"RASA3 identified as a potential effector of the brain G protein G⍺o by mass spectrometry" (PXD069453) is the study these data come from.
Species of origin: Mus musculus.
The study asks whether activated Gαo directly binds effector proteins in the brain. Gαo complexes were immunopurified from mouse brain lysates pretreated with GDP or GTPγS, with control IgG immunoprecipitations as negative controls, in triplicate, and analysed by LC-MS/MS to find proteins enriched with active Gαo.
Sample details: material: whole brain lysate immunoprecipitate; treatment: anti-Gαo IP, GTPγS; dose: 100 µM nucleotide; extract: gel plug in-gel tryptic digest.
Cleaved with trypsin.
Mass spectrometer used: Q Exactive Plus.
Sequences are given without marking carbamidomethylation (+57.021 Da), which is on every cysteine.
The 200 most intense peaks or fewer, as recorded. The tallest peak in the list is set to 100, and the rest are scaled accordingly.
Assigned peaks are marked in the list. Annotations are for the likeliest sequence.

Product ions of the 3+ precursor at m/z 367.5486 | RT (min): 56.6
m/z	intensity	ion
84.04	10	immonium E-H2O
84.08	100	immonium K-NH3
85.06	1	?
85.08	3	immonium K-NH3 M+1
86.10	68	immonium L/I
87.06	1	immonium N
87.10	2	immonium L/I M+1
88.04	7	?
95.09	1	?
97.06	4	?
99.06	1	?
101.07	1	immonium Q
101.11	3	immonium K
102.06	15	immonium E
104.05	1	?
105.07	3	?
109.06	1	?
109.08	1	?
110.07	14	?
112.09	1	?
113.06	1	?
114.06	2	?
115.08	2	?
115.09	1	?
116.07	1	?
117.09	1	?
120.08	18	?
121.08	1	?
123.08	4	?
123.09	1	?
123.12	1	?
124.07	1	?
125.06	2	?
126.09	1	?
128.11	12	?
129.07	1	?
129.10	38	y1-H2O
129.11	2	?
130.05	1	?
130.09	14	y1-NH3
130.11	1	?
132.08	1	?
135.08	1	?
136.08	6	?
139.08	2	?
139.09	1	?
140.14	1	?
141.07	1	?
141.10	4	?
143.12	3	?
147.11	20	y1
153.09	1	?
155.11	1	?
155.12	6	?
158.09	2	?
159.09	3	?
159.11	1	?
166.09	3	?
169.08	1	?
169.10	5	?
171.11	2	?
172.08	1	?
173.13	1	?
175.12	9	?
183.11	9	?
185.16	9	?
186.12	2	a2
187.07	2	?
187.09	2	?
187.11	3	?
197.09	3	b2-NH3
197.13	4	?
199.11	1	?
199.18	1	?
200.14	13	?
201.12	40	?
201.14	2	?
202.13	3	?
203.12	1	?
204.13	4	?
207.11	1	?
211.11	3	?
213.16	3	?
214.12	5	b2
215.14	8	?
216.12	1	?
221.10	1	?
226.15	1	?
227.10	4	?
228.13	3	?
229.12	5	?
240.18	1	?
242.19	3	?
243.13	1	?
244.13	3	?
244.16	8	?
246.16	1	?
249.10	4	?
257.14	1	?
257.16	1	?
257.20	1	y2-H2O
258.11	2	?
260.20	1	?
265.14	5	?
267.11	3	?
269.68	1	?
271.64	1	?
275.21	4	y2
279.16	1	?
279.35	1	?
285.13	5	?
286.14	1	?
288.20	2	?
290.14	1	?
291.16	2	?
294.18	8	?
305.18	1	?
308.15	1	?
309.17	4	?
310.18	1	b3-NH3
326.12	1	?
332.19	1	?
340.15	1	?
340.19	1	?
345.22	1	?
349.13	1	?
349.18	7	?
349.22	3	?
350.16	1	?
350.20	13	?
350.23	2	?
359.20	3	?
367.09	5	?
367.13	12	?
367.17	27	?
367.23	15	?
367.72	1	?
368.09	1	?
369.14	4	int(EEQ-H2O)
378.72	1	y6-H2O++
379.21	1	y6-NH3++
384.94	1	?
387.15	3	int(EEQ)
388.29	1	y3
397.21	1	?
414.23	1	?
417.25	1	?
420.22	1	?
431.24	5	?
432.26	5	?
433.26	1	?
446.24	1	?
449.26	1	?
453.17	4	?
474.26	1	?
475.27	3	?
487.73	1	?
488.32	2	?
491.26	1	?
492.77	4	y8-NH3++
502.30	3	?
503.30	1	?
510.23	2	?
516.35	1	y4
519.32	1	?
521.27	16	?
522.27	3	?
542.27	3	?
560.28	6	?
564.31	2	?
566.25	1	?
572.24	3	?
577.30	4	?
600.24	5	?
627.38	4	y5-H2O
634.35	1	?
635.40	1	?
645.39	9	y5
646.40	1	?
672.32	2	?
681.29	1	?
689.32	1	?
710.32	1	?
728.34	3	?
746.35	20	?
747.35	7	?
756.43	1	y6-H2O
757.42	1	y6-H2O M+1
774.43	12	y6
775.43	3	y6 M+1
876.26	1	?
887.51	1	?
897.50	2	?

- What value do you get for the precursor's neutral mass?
  1099.624 Da, the result of (m/z minus 1.00728) times 3.

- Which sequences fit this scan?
  VNLEEQLKK
Estimated confidence: very strong, 98%
Alternative assignments: none

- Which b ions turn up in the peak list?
  b2.

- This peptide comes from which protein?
  Rab GTPase-binding effector protein 1 (Rabep1, O35551), residues 777 to 785.

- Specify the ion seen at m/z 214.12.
  The signal at m/z 214.12 is annotated b2: the first 2 residues (VN), charge 1+.

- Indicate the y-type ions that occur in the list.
  y1, y2, y3, y4, y5 and y6.